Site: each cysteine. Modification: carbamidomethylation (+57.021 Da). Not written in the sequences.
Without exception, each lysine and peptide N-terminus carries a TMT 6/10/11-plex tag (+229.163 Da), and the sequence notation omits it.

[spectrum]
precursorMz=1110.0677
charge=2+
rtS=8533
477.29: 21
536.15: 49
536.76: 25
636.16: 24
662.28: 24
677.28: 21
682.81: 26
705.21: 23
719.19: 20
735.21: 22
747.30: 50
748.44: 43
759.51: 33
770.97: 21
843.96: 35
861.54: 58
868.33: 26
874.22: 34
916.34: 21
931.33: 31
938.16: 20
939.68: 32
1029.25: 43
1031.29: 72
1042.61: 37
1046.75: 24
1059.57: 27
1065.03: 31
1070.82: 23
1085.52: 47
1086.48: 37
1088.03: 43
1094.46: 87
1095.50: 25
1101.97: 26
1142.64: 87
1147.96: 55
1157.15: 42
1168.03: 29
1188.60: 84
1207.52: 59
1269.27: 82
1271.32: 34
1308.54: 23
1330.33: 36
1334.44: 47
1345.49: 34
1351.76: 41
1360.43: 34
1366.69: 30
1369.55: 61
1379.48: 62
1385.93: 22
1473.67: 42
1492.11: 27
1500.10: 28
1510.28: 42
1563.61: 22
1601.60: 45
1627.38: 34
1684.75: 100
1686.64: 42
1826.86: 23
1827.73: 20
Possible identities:
#1 YILQLAQEYCGDCK, 99%
Theoretical neutral mass: 2218.1168 Da; Precursor error: +1.8 ppm; Intensity explained: 18%; Cleavages seen: 7 of 13; Organism: Homo sapiens; Observed mass: 2218.121 Da; Order taken from the database: I2-Q4, L5-A6, C10-D12, C13-K14
Labelled peaks: y2 536.15 | b4 747.30 | y5 868.33 | b6 931.33 | y6 1031.29 | b7 1059.57 | parent-NH3^2 1101.97 | b8 1188.60 | b9 1351.76 | y13 1826.86 | y13+i 1827.73

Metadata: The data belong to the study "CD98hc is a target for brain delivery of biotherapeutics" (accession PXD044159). The sample was obtained from Homo sapiens. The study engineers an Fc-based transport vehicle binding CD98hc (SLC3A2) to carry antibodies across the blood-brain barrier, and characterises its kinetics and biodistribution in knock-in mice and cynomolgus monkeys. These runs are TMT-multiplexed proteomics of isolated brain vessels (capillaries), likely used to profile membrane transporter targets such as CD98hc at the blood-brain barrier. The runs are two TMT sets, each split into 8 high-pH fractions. Protease: trypsin. Fragmentation by CID; spectra measured on Orbitrap Fusion. MS2 resolution: low (0.5 m/z tolerance).